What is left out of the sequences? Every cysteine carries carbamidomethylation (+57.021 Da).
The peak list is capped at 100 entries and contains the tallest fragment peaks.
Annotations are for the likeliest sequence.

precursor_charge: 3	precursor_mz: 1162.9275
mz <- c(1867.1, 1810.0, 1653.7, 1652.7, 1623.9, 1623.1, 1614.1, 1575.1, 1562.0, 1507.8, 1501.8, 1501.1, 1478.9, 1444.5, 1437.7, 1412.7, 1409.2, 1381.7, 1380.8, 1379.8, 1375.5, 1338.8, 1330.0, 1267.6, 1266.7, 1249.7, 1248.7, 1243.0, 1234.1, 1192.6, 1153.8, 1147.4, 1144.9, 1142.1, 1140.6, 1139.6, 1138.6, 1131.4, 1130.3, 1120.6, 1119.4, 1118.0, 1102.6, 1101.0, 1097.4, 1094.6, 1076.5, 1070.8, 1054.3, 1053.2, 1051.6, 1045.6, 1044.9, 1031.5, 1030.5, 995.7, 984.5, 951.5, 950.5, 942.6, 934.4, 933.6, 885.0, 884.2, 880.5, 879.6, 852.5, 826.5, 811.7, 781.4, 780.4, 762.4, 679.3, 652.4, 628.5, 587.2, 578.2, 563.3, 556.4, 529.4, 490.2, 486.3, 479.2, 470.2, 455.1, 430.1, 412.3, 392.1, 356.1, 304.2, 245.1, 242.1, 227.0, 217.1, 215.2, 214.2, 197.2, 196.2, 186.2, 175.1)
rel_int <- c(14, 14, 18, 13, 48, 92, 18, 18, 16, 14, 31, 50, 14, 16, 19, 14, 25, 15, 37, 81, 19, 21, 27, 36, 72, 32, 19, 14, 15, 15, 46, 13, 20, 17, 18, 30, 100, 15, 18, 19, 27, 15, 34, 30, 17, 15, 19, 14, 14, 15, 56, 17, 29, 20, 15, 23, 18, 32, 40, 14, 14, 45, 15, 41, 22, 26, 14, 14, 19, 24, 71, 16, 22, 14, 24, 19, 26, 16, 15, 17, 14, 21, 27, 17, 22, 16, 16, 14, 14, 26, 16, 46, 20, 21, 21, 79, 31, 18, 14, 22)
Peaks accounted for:
392.1  y4
479.2  y5 +S
679.3  y7 +TV
780.4  y8 +T
879.6  y9 +V
950.5  y10 +A
1051.6  y11 +T
1138.6  y12 +S
1266.7  y13 +Q
1379.8  y14 +I
1478.9  y15 +V
1330.0  y26^2
1501.1  y30^2
1623.1  y32^2 +PF
242.1  b2 +QI
486.3  b4 +PF
762.4  y8-18
652.4  b6-18
995.7  b19-18^2
214.2  a2
781.4  y8 iso1
1139.6  y12 iso1
1267.6  y13 iso1
1380.8  y14 iso1
Peptide call: QIPFPSGTPLHANSMVSENVIQSTAVTTVSSGTK as its M+1 isotope (55%); or QIPFPSGTPLHANSMVSEN(deam)VIQSTAVTTVSSGTK (15%); or QIPFPSGTPLHAN(deam)SMVSENVIQSTAVTTVSSGTK (10%)
Protein: Aminoacyl tRNA synthase complex-interacting multifunctional protein 1 (AIMP1, Q12904) | Position in protein: 77-110 | Protein's organism: Homo sapiens | Precursor neutral mass: 3485.761 Da (M+1 peak)

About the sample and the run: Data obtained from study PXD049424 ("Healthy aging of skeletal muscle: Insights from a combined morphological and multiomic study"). The sample material stems from Homo sapiens. Sample conditions: material: skeletal muscle biopsy; clinical group: healthy (no neuromuscular disorder); extract: whole tissue protein lysate, tryptic digest. Digested with trypsin. Acquisition: HCD on Orbitrap Fusion Lumos. Expect fragment mass errors of up to 0.5 m/z.